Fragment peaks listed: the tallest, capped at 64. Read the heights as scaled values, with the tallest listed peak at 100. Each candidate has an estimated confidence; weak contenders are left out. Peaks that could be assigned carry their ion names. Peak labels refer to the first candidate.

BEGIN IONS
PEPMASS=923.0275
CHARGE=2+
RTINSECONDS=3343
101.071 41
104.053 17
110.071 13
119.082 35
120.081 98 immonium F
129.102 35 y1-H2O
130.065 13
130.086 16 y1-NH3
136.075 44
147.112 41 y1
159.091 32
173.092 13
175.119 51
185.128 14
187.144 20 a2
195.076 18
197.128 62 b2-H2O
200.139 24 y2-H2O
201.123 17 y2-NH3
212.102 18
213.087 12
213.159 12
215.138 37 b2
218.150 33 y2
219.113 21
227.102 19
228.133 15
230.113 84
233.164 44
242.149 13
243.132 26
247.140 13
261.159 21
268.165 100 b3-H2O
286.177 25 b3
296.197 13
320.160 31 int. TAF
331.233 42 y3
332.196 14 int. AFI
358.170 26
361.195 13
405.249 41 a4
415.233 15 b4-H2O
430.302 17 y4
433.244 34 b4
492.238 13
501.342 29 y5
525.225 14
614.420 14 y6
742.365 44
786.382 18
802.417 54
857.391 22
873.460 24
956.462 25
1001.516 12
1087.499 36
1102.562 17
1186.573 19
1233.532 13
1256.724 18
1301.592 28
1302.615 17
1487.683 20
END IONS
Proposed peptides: {"LTAFIEAAENK[Carbamyl]IAVLAK": "85%"}
Modified residues: carbamylation on K11
Calculated monoisotopic mass: 1844.0407 Da
Matched intensity: 42%
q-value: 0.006
Measured neutral mass: 1844.040 Da

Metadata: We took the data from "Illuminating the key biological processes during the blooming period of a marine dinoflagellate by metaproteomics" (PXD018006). Species sampled: Prorocentrum donghaiense. Enzymatic digestion was performed using trypsin. Spectra were acquired by HCD fragmentation; the instrument was Q Exactive HF.